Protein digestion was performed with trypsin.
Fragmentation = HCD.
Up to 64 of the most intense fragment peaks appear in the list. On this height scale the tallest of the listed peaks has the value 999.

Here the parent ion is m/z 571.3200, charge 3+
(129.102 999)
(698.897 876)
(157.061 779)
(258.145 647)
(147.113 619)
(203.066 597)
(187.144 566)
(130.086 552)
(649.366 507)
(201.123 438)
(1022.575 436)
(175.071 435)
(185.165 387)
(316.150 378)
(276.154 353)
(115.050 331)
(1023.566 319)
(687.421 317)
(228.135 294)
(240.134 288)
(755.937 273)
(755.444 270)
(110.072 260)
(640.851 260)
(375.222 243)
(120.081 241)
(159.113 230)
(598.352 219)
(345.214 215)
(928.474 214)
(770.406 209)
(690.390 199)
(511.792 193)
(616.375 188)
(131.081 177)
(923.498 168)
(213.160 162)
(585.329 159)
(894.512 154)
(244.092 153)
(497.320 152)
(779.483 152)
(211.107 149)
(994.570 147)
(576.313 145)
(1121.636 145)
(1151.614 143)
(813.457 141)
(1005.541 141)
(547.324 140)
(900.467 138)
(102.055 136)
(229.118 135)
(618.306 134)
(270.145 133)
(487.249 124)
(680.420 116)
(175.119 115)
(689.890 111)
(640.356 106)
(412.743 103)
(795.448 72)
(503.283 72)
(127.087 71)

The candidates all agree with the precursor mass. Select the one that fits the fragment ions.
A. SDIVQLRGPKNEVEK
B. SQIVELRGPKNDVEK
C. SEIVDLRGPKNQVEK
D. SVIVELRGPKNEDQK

Select A (SDIVQLRGPKNEVEK).

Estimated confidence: highly likely
Peaks accounted for: 102.055 (Imm-E) | 129.102 (y1-H2O) | 130.086 (y1-NH3) | 147.113 (y1) | 175.071 (a2) | 203.066 (b2) | 258.145 (y2-H2O) | 276.154 (y2) | 316.150 (b3) | 375.222 (y3) | 497.320 (internal VQLR) | 585.329 (y10++) | 618.306 (y5) | 640.356 (y11-H2O++) | 640.851 (y11-NH3++) | 649.366 (y11++) | 689.890 (y12-H2O++) | 690.390 (y12-NH3++) | 698.897 (y12++) | 755.444 (y13++) | 795.448 (b7-NH3) | 900.467 (y8)